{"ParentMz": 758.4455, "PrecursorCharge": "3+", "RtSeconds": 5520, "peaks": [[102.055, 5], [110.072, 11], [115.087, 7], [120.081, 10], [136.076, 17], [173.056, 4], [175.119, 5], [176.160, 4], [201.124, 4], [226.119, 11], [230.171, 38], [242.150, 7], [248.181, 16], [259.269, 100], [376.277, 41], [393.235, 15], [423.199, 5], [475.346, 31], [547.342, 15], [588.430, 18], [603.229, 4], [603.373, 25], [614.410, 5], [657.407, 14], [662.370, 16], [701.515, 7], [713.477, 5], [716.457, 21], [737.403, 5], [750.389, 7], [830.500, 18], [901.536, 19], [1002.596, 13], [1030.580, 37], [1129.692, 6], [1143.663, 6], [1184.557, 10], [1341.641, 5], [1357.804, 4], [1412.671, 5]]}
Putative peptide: (tmt)-YPLLNAEIQGDELIVK(tmt) (99%)
Modifications: a TMT 6/10/11-plex tag on the N-terminus and a TMT 6/10/11-plex tag on K16
Calculated mass: 2272.3084 Da
Error: +2.7 ppm
Explained intensity: 52%
Bond coverage: 11 of 15
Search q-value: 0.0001
Source protein: Dihydrolipoyllysine-residue succinyltransferase component of 2-oxoglutarate dehydrogenase complex (odhB, P16263)
Precursor neutral mass: 2272.315 Da
Order not fixed by the main ion series: P2-L3, Q9-E12
Fragment annotation: 102.055: Imm-E, 136.076: Imm-Y, 173.056: internal GD, 230.171: whole tag, 242.150: internal IQ, 376.277: y1, 393.235: b1, 475.346: y2, 588.430: y3, 603.373: b3, 701.515: y4, 716.457: b4, 830.500: b5, 901.536: b6, 1030.580: b7, 1143.663: b8

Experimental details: The sample originates from Bacillus subtilis PY79. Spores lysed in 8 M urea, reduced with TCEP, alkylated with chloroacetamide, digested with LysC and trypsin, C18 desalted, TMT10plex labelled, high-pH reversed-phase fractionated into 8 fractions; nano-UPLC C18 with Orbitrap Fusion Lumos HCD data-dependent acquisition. Recorded for this sample: strain: PY79; material: mature spores; extract: high pH reversed-phase peptide fraction; fraction: 4. Peptides were generated by digestion with trypsin.